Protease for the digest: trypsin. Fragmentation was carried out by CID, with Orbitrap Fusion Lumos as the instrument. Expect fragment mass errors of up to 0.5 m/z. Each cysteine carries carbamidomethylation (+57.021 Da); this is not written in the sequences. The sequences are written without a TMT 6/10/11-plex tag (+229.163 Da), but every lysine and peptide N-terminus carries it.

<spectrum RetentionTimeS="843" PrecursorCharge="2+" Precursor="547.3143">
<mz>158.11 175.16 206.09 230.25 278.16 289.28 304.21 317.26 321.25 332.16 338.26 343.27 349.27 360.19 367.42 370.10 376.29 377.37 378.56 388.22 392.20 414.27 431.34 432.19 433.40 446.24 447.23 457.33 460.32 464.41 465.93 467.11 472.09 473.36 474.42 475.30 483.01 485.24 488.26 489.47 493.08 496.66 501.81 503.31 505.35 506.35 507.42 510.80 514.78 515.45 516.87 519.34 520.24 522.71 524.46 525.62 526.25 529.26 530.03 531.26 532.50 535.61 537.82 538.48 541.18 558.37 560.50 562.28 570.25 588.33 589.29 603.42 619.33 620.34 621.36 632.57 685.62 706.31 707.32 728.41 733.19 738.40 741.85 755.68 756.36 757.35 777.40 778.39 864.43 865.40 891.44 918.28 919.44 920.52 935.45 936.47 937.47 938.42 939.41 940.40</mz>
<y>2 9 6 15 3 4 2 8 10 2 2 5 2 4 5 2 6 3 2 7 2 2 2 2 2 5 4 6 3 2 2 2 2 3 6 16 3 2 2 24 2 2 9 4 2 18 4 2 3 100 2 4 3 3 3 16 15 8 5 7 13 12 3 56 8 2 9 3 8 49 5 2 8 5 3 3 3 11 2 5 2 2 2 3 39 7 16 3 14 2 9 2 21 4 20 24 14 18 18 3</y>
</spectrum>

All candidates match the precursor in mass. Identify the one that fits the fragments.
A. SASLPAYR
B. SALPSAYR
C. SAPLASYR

The answer is A. Matching the b and y ions to the spectrum gives 13 for A, 11 for B and 10 for C.

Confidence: almost certain, 99%
Matched peaks:
  175.16 y1+
  289.28 a1+
  317.26 b1+
  321.25 y2-NH3+
  338.26 y2+
  360.19 a2+
  388.22 b2+
  457.33 b3-H2O+
  475.30 b3+
  506.35 y4+
  507.42 y4+ M+1
  538.48 prec-H2O++
  570.25 b4-H2O+
  588.33 b4+
  589.29 b4+ M+1
  619.33 y5+
  706.31 y6+
  707.32 y6+ M+1
  756.36 b6+
  757.35 b6+ M+1
  777.40 y7+
  778.39 y7+ M+1
  919.44 b7+
  920.52 b7+ M+1